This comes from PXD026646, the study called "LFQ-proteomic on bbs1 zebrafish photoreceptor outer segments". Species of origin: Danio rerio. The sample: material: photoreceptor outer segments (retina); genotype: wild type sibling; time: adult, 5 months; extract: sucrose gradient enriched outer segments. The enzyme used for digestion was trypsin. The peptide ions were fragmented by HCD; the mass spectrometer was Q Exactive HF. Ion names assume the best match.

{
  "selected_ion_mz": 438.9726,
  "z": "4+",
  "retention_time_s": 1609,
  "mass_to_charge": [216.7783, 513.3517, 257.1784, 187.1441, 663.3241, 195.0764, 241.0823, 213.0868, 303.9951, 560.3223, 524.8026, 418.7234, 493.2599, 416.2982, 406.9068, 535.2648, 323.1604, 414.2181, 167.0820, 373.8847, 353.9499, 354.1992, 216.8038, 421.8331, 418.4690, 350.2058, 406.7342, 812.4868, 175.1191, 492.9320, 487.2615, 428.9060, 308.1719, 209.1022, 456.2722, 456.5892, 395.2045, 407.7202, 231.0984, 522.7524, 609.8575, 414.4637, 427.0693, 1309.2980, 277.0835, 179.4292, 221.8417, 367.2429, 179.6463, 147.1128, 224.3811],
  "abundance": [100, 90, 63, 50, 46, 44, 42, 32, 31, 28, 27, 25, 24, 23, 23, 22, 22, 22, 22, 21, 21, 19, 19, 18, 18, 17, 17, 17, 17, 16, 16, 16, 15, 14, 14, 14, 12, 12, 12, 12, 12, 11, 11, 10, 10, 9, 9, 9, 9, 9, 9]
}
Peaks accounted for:
ion	m/z
y_1	147.11
y_3	416.30
y_4	513.35
y_4++	257.18
y_8++	456.27
y_9++	524.80
y_9+++	350.21
y_10++	560.32
y_10+++	373.88
y_11++	609.86
y_11+++	406.91
b_2-H2O	241.08
a_2	231.10
internal VAH	308.17
internal PIR	367.24
What it could be: {"EEEM[Oxidation]VAHVANNPIRK": "99%"}
Elemental formula: C73H121N23O25S
Error: -0.7 ppm
Intensity explained: 34%
Source protein: Phosphodiesterase (pde6c, Q6P4P8)
Protein's organism: Danio rerio
Neutral mass: 1751.861 Da